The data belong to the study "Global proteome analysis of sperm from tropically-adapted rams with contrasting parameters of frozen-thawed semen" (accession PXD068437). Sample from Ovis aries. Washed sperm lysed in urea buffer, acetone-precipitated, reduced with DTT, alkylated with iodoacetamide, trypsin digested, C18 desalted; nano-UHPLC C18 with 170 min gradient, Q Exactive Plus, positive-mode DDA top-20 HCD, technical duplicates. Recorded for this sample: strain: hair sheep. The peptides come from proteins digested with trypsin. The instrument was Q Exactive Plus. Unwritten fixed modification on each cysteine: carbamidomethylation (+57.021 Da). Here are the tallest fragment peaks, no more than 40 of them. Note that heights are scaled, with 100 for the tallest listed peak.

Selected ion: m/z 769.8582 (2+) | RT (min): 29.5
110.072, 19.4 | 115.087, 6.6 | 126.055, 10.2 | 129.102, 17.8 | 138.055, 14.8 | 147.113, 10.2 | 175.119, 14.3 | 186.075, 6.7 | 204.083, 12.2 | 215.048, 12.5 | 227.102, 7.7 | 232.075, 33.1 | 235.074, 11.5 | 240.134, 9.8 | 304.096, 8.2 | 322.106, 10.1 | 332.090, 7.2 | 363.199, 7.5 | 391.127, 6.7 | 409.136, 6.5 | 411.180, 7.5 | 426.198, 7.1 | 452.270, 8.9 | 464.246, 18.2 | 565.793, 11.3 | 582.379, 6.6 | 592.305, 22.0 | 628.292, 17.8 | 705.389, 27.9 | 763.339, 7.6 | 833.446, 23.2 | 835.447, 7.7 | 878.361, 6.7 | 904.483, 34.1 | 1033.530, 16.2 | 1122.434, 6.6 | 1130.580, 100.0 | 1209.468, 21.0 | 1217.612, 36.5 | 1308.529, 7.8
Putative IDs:
* SSM(+15.99)SPEAQLQTTSR 0.99
Modifications: oxidation on M3 | Formula: C60H103N19O26S | Calculated monoisotopic mass: 1537.7042 Da | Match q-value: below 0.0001
Peaks accounted for: y1 175.119 | internal-PE 227.102 | internal-SM(+15.99) 235.074 | b3-H2O 304.096 | b3 322.106 | y3 363.199 | b4-H2O 391.127 | b4 409.136 | internal-PEAQ 426.198 | y4 464.246 | y10 2+ 565.793 | y5 592.305 | y6 705.389 | y7 833.446 | y8 904.483 | y9 1033.530 | y10 1130.580 | y11 1217.612
Probable second peptide in the scan: ACVSDEDCNDNLK (2+), giving y1 147.113 | b2 232.075 | y6 763.339 | y7 878.361 | y9 1122.434 | y10 1209.468 | y11 1308.529